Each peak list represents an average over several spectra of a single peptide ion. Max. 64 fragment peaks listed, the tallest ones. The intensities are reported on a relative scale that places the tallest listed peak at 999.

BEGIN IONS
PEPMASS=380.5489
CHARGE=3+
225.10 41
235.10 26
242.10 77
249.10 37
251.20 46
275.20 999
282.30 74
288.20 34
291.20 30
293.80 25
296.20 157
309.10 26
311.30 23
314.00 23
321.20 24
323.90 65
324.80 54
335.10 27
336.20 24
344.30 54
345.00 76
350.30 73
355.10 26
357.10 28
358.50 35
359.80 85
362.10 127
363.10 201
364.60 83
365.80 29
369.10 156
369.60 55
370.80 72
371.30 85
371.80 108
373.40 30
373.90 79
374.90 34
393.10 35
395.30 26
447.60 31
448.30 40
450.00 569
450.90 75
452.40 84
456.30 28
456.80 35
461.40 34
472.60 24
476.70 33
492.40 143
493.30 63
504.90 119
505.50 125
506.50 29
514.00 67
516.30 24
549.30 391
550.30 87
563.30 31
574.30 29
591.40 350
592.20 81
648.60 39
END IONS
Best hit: LQLHVPGGYR (99%)
Formula: C52H82N16O13; Monoisotopic mass: 1138.6247 Da; Share of listed intensity explained: 50%; Protein match: ATP-dependent RNA helicase rok1 (rok1, Q09775); Protein positions: 108-117; Protein's organism: Schizosaccharomyces pombe; Residues the ladder does not order: L1-Q2, L3-H4, G8-R10
Interpreted peaks: 395.30 (y3), 452.40 (y4), 549.30 (y5), 275.20 (y5^2+), 450.00 (y8^2+), 242.10 (b2), 492.40 (b4), 591.40 (b5), 296.20 (b5^2+), 493.30 (b4 M+1), 550.30 (y5 M+1)

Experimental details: The sample was taken from Schizosaccharomyces pombe. Ion dissociation was performed by CID. Expect fragment mass errors of up to 0.5 m/z.